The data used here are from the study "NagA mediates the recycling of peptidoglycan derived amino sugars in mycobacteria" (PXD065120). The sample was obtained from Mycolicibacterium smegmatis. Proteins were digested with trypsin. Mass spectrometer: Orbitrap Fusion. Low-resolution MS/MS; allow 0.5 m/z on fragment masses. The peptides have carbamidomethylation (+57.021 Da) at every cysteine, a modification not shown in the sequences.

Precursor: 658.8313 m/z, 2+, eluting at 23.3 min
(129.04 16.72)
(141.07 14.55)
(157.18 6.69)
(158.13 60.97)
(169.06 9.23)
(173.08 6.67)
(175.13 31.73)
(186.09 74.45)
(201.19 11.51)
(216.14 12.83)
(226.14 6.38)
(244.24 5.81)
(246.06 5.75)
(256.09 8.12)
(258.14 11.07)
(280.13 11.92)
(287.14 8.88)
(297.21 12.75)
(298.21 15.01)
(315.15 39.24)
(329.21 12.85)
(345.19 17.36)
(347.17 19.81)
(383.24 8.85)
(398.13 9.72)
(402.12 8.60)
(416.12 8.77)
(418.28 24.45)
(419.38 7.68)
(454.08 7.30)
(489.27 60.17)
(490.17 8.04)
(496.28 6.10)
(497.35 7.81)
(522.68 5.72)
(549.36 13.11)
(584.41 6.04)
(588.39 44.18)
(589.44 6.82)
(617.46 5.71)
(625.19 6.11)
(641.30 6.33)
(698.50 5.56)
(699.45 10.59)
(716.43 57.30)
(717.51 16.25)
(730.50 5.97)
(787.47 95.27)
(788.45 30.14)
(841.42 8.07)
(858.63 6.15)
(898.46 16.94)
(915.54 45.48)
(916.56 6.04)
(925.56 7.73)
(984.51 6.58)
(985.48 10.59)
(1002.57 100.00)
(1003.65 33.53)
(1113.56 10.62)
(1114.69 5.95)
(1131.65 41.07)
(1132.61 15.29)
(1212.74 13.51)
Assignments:
- 175.13: y1
- 246.06: y2
- 347.17: y3
- 418.28: y4
- 489.27: y5
- 588.39: y6
- 716.43: y7
- 787.47: y8
- 915.54: y9
- 1002.57: y10
- 1131.65: y11
- 186.09: b2
- 315.15: b3
- 402.12: b4
- 157.18: y1-H2O
- 329.21: y3-H2O
- 698.50: y7-H2O
- 699.45: y7-NH3
- 898.46: y9-NH3
- 984.51: y10-H2O
- 985.48: y10-NH3
- 1113.56: y11-H2O
- 169.06: b2-NH3
- 297.21: b3-H2O
- 298.21: b3-NH3
- 158.13: a2
- 287.14: a3
- 419.38: y4 iso1
- 490.17: y5 iso1
- 589.44: y6 iso1
- 717.51: y7 iso1
- 788.45: y8 iso1
- 916.56: y9 iso1
- 1003.65: y10 iso1
- 1114.69: y11-H2O iso1
- 1132.61: y11 iso1
Peptide call: NAESQAQVAATAR
ID confidence: very high
Mods: none
Calculated monoisotopic mass: 1315.6480 Da
Intensity explained: 79%
Backbone bonds with an ion: 11 of 12
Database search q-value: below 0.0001